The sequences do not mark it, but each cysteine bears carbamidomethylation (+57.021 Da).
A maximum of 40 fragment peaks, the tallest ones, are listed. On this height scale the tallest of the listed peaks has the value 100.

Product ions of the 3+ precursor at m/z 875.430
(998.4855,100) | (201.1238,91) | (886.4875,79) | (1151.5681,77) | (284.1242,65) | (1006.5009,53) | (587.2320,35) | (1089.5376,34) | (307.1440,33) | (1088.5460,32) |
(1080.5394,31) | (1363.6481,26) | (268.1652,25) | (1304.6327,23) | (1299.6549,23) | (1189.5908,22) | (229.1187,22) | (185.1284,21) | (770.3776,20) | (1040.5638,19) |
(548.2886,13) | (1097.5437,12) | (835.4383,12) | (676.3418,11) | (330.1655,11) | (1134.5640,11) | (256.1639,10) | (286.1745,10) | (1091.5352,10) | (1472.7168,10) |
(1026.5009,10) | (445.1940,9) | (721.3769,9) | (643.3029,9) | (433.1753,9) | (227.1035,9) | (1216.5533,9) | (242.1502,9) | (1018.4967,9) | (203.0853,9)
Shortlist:
- DIIEHLNTSGAPADTSDPLQQICK at M+1 (confidence 90%)
Mods: only the fixed ones | Matched intensity: 62% | Source protein: Nuclear pore glycoprotein p62 (NUP62, P37198) | Protein positions: 453-476 | Species: Homo sapiens | Residues the ladder does not order: D1-I2, I3-N7, T8-G10, P12-A13, S16-D17, P18-L19, Q21-I22, C23-K24
Interpreted peaks:
a2+ 201.1238
b2+ 229.1187
int. LQ 242.1502
int. PAD 284.1242
y2+ 307.1440
y5-NH3++ 330.1655
y4+ 548.2886
int. PADTSD 587.2320
y5+ 676.3418
b7+ 835.4383
y7+ 886.4875
b9-NH3+ 1006.5009
b10+ 1080.5394
y9+ 1088.5460
b11-NH3+ 1134.5640
b11+ 1151.5681
y10+ 1189.5908
y11+ 1304.6327
y13+ 1472.7168

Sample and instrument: Sample: Homo sapiens. Conditions of this sample: material: eutopic endometrial stromal cells; method: SILAC spike-in standard, Q Exactive LC-MS/MS. Proteins were cut into peptides with trypsin. Which fragmentation method? HCD.